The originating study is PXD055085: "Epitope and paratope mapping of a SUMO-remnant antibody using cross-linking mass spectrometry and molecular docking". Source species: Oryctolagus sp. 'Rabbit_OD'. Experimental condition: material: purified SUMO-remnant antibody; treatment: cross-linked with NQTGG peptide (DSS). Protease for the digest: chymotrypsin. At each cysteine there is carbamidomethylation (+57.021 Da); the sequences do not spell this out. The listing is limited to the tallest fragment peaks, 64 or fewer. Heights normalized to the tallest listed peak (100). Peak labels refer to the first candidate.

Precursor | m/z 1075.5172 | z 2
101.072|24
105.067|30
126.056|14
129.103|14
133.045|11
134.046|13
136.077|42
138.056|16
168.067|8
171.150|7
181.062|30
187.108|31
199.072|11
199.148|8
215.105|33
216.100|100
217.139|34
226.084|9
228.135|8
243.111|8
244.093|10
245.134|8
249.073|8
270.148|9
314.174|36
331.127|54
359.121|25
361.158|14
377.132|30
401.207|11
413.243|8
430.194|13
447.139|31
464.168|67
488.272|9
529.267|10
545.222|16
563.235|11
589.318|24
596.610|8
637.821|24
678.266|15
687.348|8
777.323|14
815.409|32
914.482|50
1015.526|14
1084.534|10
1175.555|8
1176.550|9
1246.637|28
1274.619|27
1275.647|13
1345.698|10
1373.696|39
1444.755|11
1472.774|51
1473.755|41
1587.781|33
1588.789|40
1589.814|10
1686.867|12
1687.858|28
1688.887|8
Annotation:
| m/z | ion |
|---|---|
| 134.046 | y1 +D |
| 249.073 | y2 +D |
| 377.132 | y3 +Q |
| 464.168 | y4 +S |
| 563.235 | y5 +V |
| 678.266 | y6 +D |
| 777.323 | y7 +V |
| 245.134 | b2 +MI |
| 488.272 | b4 +SR |
| 589.318 | b5 +T |
| 815.409 | b7 +PE |
| 914.482 | b8 +V |
| 1015.526 | b9 +T |
| 1175.555 | b10 +C |
| 1274.619 | b11 +V |
| 637.821 | b11^2 |
| 1373.696 | b12 +V |
| 687.348 | b12^2 |
| 1472.774 | b13 +V |
| 1587.781 | b14 +D |
| 1686.867 | b15 +V |
| 359.121 | y3-18 |
| 447.139 | y4-17 |
| 545.222 | y5-18 |
| 217.139 | a2 |
| 1246.637 | a11 |
| 1345.698 | a12 |
| 187.108 | internal VS |
| 215.105 | internal VD |
| 216.100 | internal SQ |
| 244.093 | internal QD |
| 314.174 | internal VVD |
| 331.127 | internal SQD |
| 361.158 | internal VTC |
| 401.207 | internal VDVS |
| 413.243 | internal VVVD |
| 430.194 | internal DVSQ |
| 101.072 | immonium Q |
| 133.045 | immonium C(cam) |
| 1176.550 | b10 13C |
| 1588.789 | b14 13C |
Best match: MISRTPEVTCVVVDVSQDD, secure, 99%
Chemical formula: C88H148N24O34S2; Calculated monoisotopic mass: 2149.0031 Da; Precursor error: +7.8 ppm; Share of listed intensity explained: 75%; Backbone bonds with an ion: 15 of 18; Neutral mass: 2149.020 Da; Residues the ladder does not order: M1-I2, S3-R4, P6-E7